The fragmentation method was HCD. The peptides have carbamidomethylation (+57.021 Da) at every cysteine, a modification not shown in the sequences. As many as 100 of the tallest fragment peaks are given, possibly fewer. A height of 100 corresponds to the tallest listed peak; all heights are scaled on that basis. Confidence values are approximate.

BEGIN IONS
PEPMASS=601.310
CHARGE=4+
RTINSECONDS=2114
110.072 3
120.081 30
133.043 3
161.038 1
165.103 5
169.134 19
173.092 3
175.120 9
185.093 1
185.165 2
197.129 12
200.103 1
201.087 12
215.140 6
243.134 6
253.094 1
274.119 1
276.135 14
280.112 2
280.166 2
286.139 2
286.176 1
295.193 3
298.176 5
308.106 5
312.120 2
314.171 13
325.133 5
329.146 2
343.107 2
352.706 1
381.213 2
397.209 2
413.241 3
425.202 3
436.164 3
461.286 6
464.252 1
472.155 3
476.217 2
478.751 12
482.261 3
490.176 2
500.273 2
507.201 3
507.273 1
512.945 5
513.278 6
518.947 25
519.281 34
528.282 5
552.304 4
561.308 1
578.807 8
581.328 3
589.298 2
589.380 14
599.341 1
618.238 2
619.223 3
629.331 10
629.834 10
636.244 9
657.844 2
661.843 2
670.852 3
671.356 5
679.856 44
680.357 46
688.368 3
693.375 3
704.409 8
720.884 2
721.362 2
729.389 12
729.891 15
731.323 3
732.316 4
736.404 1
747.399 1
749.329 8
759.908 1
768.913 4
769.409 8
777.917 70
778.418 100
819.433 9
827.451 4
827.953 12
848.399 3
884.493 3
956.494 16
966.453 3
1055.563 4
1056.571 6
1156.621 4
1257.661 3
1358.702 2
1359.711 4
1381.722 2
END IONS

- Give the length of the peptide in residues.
  21 residues.

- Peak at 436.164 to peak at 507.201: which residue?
  Between the peaks lies a gap of 71.037, matching alanine (A), for which the residue mass is 71.037.

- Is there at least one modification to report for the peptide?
  Negative.

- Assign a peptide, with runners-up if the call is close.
  CFQAEIVPVTTTVHDDKGTKR
Posterior probability: 0.99
Close rivals: -

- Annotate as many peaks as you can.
  175.120 → y1
461.286 → y4
589.380 → y5
295.193 → y5 2+
197.129 → y5 3+
704.409 → y6
352.706 → y6 2+
819.433 → y7
956.494 → y8
478.751 → y8 2+
1055.563 → y9
528.282 → y9 2+
1156.621 → y10
578.807 → y10 2+
1257.661 → y11
629.331 → y11 2+
1358.702 → y12
679.856 → y12 2+
729.389 → y13 2+
777.917 → y14 2+
518.947 → y14 3+
827.451 → y15 2+
308.106 → b2
436.164 → b3
507.201 → b4
636.244 → b5
749.329 → b6
848.399 → b7
519.281 → y9-H2O 2+
670.852 → y12-H2O 2+
720.884 → y13-NH3 2+
768.913 → y14-H2O 2+
769.409 → y14-NH3 2+
490.176 → b4-NH3
618.238 → b5-H2O
619.223 → b5-NH3
731.323 → b6-H2O
133.043 → a1
280.112 → a2
173.092 → internal-AE-CO
200.103 → internal-QA
201.087 → internal-AE
215.140 → internal-EI-CO
243.134 → internal-EI
253.094 → internal-HD
276.135 → internal-FQ
280.166 → internal-PVT-H2O
298.176 → internal-PVT
314.171 → internal-AEI
329.146 → internal-QAE
413.241 → internal-AEIV
476.217 → internal-FQAE
500.273 → internal-PVTTT
599.341 → internal-PVTTTV
110.072 → imm. H
120.081 → imm. F
629.834 → y11 2+ iso1
680.357 → y12 2+ iso1
729.891 → y13 2+ iso1
778.418 → y14 2+ iso1

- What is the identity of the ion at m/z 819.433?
  m/z 819.433, ion y7, the last 7 residues (DDKGTKR), charge 1+.

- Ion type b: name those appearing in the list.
  b2, b3, b4, b5, b6 and b7.

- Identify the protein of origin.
  3-ketoacyl-CoA thiolase, peroxisomal (ACAA1, P09110), residues 218 to 238.